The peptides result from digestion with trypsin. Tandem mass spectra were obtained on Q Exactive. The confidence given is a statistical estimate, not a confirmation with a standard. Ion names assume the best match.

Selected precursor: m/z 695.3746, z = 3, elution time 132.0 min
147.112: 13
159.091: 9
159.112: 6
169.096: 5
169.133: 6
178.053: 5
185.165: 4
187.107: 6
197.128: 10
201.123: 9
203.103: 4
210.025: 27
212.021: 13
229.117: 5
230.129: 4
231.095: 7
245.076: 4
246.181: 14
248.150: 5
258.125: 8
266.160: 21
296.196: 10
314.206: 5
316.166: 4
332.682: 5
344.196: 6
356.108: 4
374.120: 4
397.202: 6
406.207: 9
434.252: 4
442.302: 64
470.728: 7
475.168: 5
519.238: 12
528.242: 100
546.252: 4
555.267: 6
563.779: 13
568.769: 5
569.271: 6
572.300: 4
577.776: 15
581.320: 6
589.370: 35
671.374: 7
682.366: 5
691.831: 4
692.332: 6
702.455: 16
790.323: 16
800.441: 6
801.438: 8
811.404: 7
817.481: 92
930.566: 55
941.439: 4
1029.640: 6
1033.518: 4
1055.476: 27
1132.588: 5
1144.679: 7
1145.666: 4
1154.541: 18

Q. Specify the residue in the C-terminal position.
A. K, lysine.

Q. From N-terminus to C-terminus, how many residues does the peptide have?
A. A total of 18 residues.

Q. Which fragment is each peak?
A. {"y1 +K": 147.112, "y2 +V": 246.181, "y4 +PV": 442.302, "y5 +F": 589.370, "y6 +I": 702.455, "y7 +N[+0.9840]": 817.481, "y8 +L": 930.566, "y9 +V": 1029.640, "b2 +HK": 266.160, "b4 +PA": 434.252, "b5 +F": 581.320, "b6 +T": 682.366, "b7 +E": 811.404, "b7++": 406.207, "b8++ +E": 470.728, "b9 +D": 1055.476, "b9++": 528.242, "b10 +V": 1154.541, "b10++": 577.776, "b12++ +LN[+0.9840]": 691.831, "b2-H2O": 248.150, "b6-H2O++": 332.682, "b7-H2O++": 397.202, "b9-H2O++": 519.238, "b10-H2O++": 568.769, "internal PA": 169.096, "internal PV-CO": 169.133, "internal PV": 197.128, "internal LN[+0.9840]-CO": 201.123, "internal LN[+0.9840]": 229.117, "internal ED": 245.076, "internal PVV": 296.196, "internal PAF": 316.166, "internal FPV": 344.196, "internal EED-H2O": 356.108, "internal EED": 374.120, "internal TEED": 475.168, "internal PAFTE": 546.252, "b10-H2O++ M+1": 569.271, "b12++ M+1": 692.332}

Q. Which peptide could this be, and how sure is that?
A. HKPAFTEEDVLN[+0.9840]IFPVVK
Confidence: 99%
Not ruled out: none close

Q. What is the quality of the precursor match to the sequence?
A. The error is +1.4 ppm, given a calculated m/z of 695.3736.

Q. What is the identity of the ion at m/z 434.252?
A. The ion b4 gives the peak at m/z 434.252; it corresponds to the first 4 residues (HKPA), charge 1+.

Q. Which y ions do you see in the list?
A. y1, y2, y4, y5, y6, y7, y8 and y9.

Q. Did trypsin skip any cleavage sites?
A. None were missed.